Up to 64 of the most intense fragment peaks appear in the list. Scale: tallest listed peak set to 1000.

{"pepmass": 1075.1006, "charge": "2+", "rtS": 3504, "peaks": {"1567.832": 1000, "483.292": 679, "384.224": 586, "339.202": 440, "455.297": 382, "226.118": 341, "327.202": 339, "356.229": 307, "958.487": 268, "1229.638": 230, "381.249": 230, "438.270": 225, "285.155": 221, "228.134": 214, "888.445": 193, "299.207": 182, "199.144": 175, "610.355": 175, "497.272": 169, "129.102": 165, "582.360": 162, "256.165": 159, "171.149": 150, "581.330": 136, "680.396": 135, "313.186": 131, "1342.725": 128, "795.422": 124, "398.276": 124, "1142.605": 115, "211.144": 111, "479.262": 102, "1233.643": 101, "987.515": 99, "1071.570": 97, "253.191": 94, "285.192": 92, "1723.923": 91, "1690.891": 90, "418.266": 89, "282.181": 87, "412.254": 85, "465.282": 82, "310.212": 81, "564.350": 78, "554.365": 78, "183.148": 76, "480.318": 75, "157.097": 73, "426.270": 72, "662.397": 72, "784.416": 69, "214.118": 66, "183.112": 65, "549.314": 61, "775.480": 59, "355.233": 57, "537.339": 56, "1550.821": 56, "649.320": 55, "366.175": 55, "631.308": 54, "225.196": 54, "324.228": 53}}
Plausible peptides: {"VVAGVGVPQLSAIYDVYSALK": "99%"}
Formula: C100H161N23O29 | Share of listed intensity explained: 70% | Bonds covered: 14 of 20 | Source protein: Inosine-5'-monophosphate dehydrogenase (guaB, A0A0S3ULB8) | Organism: Prevotella intermedia
Ions assigned: 418.266 = y4; 581.330 = y5; 680.396 = y6; 795.422 = y7; 958.487 = y8; 1071.570 = y9; 1142.605 = y10; 1229.638 = y11; 1342.725 = y12; 1567.832 = y14; 784.416 = y14²⁺; 1723.923 = y16; 199.144 = b2; 327.202 = b4; 426.270 = b5; 483.292 = b6; 582.360 = b7; 129.102 = y1-H2O; 465.282 = b6-H2O; 564.350 = b7-H2O; 171.149 = a2; 299.207 = a4; 398.276 = a5; 455.297 = a6; 554.365 = a7; 157.097 = internal GV; 214.118 = internal GVG; 226.118 = internal PQ; 228.134 = internal VAG; 256.165 = internal VGV; 285.155 = internal AGVG; 313.186 = internal GVGV; 339.202 = internal PQL; 438.270 = internal VPQL; 497.272 = internal PQLSA; 610.355 = internal PQLSAI

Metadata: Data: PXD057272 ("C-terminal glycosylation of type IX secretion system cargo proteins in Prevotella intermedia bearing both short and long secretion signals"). The analysed material came from Prevotella intermedia ATCC 25611 = DSM 20706. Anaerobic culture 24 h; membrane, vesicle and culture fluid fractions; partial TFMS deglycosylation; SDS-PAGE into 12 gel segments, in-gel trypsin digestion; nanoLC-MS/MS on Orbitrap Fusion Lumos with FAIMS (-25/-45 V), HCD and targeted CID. Recorded for this sample: strain: ATCC 25611; medium: brain-heart infusion and tryptic soy broth with hemin, vitamin K and cysteine; time: 24 h growth. Protein cleavage by trypsin. The measurements were made on Orbitrap Fusion Lumos.